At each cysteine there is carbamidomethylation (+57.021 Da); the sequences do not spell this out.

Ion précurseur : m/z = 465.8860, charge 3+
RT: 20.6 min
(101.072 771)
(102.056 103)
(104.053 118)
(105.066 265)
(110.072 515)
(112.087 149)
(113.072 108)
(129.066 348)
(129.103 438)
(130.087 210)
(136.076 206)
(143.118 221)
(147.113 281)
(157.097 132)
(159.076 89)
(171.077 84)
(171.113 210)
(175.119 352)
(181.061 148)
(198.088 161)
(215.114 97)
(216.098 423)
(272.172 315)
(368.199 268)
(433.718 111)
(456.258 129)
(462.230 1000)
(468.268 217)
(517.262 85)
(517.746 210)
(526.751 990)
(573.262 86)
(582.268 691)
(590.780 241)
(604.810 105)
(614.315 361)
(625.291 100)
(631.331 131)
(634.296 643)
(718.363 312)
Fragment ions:
mz,ion
175.119,y_1
272.172,y_2
368.199,y_6++
433.718,y_7++
462.230,y_8++
526.751,y_9++
590.780,y_10++
634.296,y_11++
129.066,b_2
216.098,b_3
468.268,y_4-NH3
631.331,y_5-NH3
718.363,y_6-NH3
517.746,y_9-H2O++
582.268,y_10-NH3++
625.291,y_11-H2O++
198.088,b_3-H2O
101.072,a_2
159.076,internal AS
102.056,imm. E
104.053,imm. M
112.087,imm. R-NH3
136.076,imm. Y
Call: GASQEGMSYGRPR, high
Modifications: none | Elemental formula: C56H90N20O20S | Calculated mass: 1394.6361 Da | Share of listed intensity explained: 70% | Protein: Transgelin (TAGLN, A0A671TGS5) | Precursor neutral mass: 1394.636 Da | Order taken from the database: G1-A2, S8-R11

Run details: Species of origin: Sparus aurata. Digestion was done with trypsin. Instrument | Q Exactive.